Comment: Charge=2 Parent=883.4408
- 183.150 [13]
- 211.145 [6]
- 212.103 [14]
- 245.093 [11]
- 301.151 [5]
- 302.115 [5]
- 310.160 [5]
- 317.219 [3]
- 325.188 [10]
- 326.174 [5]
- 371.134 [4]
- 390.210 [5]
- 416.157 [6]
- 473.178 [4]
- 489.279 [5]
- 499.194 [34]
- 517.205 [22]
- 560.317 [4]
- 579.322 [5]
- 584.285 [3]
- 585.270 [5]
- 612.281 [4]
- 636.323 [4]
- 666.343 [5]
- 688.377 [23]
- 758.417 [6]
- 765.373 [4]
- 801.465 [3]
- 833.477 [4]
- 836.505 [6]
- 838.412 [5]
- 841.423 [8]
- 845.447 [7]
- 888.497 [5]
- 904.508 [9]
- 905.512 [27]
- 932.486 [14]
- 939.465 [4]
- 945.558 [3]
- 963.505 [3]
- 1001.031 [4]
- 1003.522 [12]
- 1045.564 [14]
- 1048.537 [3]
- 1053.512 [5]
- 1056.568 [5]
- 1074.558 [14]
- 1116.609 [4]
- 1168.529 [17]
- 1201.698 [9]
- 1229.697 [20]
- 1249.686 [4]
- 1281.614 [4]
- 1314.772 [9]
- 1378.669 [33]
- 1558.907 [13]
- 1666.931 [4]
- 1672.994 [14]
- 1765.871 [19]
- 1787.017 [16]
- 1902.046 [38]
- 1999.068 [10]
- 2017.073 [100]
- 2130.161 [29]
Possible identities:
#1 (-17.03)-QYIPIDNTC(+57.02)VFDGIK	very likely
Elemental formula: C80H120N18O25S; Theoretical neutral mass: 1764.8393 Da; Error: +15.7 ppm; Intensity explained: 11%; Species: Sordaria macrospora; Neutral mass: 1764.867 Da
Peak annotations: 317.219 is y3 | 579.322 is y5 | 838.412 is y7 | 939.465 is y8 | 1053.512 is y9 | 1168.529 is y10 | 1281.614 is y11 | 1378.669 is y12

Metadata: Sample organism: Sordaria macrospora. The sample: material: mycelium; medium: Sordaria Westergaard's medium with 50 nM biotin and 40 mg/L arginine; time: 4 days growth; treatment: biotin boost 10 µM, 30 min; extract: biotin affinity purification (Strep-Tactin). Protein cleavage by trypsin. MS used: Q Exactive HF. Note that fragments of known charge are reported as if singly charged.